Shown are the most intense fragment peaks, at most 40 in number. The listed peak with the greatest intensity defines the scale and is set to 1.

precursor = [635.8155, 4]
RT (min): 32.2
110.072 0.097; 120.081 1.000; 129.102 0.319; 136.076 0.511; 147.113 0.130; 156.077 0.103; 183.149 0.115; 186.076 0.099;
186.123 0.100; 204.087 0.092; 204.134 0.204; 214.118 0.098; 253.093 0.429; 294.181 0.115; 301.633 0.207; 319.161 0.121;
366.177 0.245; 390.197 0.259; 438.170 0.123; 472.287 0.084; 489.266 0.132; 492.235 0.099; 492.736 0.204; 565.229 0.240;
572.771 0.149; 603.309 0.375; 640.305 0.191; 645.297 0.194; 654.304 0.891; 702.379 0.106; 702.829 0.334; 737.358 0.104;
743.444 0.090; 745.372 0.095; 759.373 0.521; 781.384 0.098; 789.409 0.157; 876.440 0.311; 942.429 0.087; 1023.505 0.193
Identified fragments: 147.113 = y1 +K, 204.134 = y2 +G, 319.161 = y3 +D, 390.197 = y4 +A, 489.266 = y5 +V, 603.309 = y6 +N, 702.379 = y7 +V, 789.409 = y8 +S, 876.440 = y9 +S, 1023.505 = y10 +F, 253.093 = b2 +DH, 366.177 = b3 +L, 572.771 = b10 2+, 654.304 = b11 2+ +Y, 702.829 = b12 2+ +P, 759.373 = b13 2+ +I, 129.102 = y1-H2O, 186.123 = y2-H2O, 645.297 = b11-H2O 2+, 214.118 = internal-VN, 110.072 = H immonium, 120.081 = F immonium, 136.076 = Y immonium
Interpretation: DHLGKPTHEEYPIFSSVNVADGK (prob. 0.99)
PTMs: none; Chemical formula: C113H170N30O37; Precursor mass error: -0.6 ppm; Intensity explained: 76%; Cleavages seen: 15 of 22; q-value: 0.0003; Order taken from the database: D1-H2, G4-E10

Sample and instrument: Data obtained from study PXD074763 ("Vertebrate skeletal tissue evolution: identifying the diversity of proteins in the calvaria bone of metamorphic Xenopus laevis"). The sample is from Xenopus laevis. Sample conditions: material: calvaria bone (frontoparietal); time: stage NF60 (metamorphic tadpole). Proteolytic enzyme: trypsin. Acquired on Q Exactive HF-X with HCD.